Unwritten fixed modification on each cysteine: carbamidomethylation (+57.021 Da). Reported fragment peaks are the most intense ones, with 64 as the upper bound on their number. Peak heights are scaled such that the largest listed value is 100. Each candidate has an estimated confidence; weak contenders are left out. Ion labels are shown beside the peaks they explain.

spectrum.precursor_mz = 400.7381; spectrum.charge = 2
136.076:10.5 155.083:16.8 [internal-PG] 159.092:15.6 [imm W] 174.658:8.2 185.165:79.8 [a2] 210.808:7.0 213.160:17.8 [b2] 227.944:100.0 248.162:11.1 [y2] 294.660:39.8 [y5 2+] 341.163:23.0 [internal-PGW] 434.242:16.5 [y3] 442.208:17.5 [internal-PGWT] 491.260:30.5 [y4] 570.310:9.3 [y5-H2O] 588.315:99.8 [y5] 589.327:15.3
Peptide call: LVPGWTK (prob. 98%)
PTMs: none; Elemental formula: C39H61N9O9; Monoisotopic mass: 799.4592 Da; Error: +3.0 ppm; Bond coverage: 4 of 6; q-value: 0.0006; Precursor neutral mass: 799.462 Da; Residues the ladder does not order: L1-V2, T6-K7

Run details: Species in the dataset: Mus musculus and Heterocephalus glaber. Conditions of this sample: extract: in-gel tryptic digest. Proteins were digested with trypsin. Mass spectrometer Orbitrap Exploris 480, fragmentation HCD.